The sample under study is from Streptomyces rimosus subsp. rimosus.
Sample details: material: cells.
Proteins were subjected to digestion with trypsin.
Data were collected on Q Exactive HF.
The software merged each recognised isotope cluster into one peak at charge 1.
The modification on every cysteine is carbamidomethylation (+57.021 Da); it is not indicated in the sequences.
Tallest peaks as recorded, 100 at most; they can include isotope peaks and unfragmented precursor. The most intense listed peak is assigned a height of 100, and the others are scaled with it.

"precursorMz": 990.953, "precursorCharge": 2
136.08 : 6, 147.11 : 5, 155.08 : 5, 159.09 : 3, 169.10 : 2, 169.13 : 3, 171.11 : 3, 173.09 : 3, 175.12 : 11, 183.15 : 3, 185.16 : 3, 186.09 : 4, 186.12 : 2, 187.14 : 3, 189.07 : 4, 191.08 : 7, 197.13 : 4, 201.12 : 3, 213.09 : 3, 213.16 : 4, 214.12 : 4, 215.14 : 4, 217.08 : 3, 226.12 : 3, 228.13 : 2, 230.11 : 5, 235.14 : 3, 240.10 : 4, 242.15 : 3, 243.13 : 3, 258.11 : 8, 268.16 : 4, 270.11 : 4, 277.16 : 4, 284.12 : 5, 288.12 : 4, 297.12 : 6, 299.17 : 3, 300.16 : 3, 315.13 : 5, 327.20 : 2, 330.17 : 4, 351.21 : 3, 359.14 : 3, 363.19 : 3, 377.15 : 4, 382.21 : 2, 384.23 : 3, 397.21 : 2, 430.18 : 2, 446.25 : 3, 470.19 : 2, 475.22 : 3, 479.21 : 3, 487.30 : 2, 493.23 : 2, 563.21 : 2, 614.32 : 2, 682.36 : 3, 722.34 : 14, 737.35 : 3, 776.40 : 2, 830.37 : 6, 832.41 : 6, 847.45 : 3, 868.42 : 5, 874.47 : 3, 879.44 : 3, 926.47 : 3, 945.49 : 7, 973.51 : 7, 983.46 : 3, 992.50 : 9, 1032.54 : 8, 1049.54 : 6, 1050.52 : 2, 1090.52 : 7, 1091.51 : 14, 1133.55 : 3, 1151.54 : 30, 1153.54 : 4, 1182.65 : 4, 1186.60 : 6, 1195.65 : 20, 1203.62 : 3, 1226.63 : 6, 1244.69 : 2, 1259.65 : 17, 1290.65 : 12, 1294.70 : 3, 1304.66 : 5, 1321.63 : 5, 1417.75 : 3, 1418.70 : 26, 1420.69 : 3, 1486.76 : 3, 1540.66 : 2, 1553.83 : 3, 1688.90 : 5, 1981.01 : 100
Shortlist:
1. SGMTADPGLPADADMSLFGK | very likely
Chemical formula: C84H133N21O30S2
Calculated mass: 1979.8969 Da
Backbone bonds with an ion: 9 of 19
Protein match: 2-(R)-hydroxypropyl-CoM dehydrogenase (xecD, A0ABY3Z9B7)
Position in protein: 192-211
Fragment assignments:
| m/z | ion |
|---|---|
| 147.11 | y1 |
| 186.12 | y2-H2O |
| 351.21 | y3 |
| 359.14 | b4-H2O |
| 377.15 | b4 |
| 430.18 | b5-H2O |
| 563.21 | b6 |
| 682.36 | y6 |
| 830.37 | b9 |
| 868.42 | y8 |
| 983.46 | y9 |
| 1133.55 | y11-H2O |
| 1151.54 | y11 |
| 1321.63 | y13 |
| 1418.70 | y14 |